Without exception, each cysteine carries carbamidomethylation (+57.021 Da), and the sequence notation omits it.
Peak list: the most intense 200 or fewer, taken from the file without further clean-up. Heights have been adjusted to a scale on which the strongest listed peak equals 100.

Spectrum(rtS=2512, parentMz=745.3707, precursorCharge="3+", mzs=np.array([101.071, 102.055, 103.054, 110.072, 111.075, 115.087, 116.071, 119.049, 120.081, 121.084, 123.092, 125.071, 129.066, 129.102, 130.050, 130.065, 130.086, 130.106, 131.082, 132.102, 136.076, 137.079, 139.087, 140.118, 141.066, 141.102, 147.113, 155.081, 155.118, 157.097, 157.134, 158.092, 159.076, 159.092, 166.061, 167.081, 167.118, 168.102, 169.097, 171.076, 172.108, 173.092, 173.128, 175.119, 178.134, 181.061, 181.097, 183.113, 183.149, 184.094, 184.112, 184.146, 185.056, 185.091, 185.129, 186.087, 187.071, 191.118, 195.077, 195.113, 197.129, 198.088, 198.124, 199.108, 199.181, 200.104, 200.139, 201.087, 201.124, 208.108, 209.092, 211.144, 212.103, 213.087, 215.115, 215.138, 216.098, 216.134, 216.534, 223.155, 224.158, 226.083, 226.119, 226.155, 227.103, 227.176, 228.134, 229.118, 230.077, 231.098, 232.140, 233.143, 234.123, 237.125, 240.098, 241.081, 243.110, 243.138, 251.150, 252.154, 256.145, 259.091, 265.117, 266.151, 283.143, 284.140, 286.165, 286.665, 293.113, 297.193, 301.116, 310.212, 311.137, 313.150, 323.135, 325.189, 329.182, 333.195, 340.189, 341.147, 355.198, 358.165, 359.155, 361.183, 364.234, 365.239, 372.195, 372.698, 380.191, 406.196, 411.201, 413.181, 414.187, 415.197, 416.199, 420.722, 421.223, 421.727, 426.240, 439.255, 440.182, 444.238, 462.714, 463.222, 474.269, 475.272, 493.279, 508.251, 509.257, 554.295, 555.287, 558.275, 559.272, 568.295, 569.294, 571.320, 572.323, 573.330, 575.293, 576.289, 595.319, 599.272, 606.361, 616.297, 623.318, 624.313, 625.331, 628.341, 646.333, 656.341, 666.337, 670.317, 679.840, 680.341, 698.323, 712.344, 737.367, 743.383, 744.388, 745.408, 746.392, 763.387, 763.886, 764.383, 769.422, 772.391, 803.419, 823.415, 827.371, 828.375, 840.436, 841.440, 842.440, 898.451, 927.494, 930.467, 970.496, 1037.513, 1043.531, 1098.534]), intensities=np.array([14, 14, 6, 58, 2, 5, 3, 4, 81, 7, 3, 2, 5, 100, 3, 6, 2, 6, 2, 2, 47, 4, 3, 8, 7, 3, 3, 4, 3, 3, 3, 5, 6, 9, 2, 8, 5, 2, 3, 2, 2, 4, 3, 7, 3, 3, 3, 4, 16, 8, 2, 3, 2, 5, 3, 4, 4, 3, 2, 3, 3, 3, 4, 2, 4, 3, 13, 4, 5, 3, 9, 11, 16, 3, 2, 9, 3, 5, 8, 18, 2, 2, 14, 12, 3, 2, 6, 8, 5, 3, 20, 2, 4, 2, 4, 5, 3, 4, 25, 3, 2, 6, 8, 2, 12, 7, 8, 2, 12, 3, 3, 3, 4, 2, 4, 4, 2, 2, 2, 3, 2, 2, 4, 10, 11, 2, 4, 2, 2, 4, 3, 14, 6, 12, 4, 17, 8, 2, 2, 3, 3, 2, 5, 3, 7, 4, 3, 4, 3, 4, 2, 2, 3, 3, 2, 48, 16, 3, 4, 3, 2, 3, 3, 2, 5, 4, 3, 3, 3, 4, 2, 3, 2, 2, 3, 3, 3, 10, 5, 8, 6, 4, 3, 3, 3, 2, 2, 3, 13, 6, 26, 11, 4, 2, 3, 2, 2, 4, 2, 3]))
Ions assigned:
  147.113 y1
  333.195 y2
  575.293 y4
  646.333 y5
  743.383 y6
  372.195 y6 2+
  840.436 y7
  420.722 y7 2+
  415.197 b2
  698.323 b4
  827.371 b5
  462.714 b6 2+
  1037.513 b7
  129.102 y1-H2O
  130.086 y1-NH3
  823.415 y7-NH3
  624.313 b9-H2O 2+
  101.071 imm Q
  102.055 imm E
  159.092 imm W
  372.698 y6 2+ 13C
  416.199 b2 13C
  421.223 y7 2+ 13C
  421.727 y7 2+ 13C2
  744.388 y6 13C
  828.375 b5 13C
  841.440 y7 13C
  842.440 y7 13C2
ID: WK[+100.0160]PWEPLVEEPPANQWK 0.90
Mods: succinylation on K2
Chemical formula: C107H148N24O29
Explained intensity: 22%
Backbone bonds with an ion: 11 of 16
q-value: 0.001
Protein: NADH dehydrogenase [ubiquinone] 1 alpha subcomplex subunit 5 (Ndufa5, Q9CPP6)
Protein's organism: Mus musculus

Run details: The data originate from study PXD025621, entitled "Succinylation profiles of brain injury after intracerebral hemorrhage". The specimen is from Mus musculus. Sample details: strain: C57BL/6; material: brain tissue; treatment: sham (saline injection); time: 3 days after surgery; extract: succinyllysine-enriched peptides. The proteins underwent trypsin digestion. Setup: Q Exactive HF, HCD.